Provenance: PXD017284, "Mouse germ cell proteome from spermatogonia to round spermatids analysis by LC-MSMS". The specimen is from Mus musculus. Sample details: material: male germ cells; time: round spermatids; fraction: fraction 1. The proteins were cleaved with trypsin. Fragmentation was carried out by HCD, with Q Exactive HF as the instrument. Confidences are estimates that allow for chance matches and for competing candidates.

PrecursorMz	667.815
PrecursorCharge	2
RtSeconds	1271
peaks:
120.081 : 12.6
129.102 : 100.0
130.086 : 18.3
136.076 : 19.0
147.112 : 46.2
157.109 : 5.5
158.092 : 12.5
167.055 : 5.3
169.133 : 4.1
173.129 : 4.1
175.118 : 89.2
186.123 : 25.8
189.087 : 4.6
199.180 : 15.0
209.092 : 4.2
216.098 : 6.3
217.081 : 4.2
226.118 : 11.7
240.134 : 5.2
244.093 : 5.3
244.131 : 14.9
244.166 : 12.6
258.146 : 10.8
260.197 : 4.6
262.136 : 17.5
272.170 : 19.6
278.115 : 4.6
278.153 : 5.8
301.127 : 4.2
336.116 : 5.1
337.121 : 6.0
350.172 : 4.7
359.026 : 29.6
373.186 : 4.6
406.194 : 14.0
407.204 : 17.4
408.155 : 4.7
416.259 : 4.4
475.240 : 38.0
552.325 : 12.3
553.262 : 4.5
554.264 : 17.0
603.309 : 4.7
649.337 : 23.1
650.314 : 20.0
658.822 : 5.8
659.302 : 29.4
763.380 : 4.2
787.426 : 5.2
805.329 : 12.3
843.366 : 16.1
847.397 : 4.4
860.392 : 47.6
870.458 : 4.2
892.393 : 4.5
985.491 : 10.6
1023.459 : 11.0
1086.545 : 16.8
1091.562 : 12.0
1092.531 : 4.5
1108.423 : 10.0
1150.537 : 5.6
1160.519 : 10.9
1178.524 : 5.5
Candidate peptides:
1. RSEQLMDYHR, very strong
Modified residues: none
Molecular formula: C55H87N19O18S
Calculated monoisotopic mass: 1333.6197 Da
Matched intensity: 31%
Bond coverage: 5 of 9
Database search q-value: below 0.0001
Protein's organism: Mus musculus
Observed mass: 1333.615 Da
Order taken from the database: S2-E3, Q4-D7
Annotated peaks: 175.12 is y1, 475.24 is y3, 1178.52 is y9, 373.19 is b3, 860.39 is b7, 1023.46 is b8, 1160.52 is b9, 157.11 is y1-H2O, 158.09 is y1-NH3, 843.37 is b7-NH3, 659.30 is prec-NH3++, 136.08 is Imm-Y